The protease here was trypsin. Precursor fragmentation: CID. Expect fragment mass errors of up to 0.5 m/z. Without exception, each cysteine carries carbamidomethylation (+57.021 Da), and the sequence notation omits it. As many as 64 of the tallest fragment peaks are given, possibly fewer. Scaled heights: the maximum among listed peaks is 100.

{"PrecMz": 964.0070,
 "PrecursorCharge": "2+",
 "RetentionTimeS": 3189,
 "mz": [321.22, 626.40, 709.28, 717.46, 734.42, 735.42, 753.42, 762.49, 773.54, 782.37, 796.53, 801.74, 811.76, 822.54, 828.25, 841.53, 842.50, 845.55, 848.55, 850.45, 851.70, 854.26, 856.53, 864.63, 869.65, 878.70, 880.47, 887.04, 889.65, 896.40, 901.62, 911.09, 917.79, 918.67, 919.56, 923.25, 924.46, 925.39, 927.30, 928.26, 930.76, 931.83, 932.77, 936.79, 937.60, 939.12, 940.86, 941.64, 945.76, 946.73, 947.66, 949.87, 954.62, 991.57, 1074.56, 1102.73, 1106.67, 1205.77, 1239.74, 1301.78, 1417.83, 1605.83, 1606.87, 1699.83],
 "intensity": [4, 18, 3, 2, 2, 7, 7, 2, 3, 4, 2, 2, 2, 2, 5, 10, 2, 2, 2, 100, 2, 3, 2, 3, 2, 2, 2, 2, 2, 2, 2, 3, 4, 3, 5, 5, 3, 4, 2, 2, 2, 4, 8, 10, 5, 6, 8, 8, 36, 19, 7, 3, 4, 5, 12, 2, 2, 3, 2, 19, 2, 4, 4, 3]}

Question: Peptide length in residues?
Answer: Residue count: 16.

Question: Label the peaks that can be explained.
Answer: [(626.40, "y5"), (753.42, "y12++"), (841.53, "y14-H2O++"), (850.45, "y14++"), (919.56, "b8-NH3"), (936.79, "b8"), (937.60, "b8 13C"), (991.57, "y8"), (1106.67, "y9"), (1205.77, "y10"), (1301.78, "b11"), (1699.83, "y14")]

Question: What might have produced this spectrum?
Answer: {"VQPPHYVDK[+8.0142]NDPFVQK[+8.0142]": "very high"}

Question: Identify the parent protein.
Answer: Putative dipeptidase SAV1751 (SAV1751, Q7A2R1), residues 380 to 395.

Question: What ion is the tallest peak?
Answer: The m/z 850.45 peak is y14++, meaning the last 14 residues (PPHYVDKNDPFVQK), charge 2+.

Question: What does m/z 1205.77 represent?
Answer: m/z: 1205.77 | Ion: y10 | Description: the last 10 residues (VDKNDPFVQK), charge 1+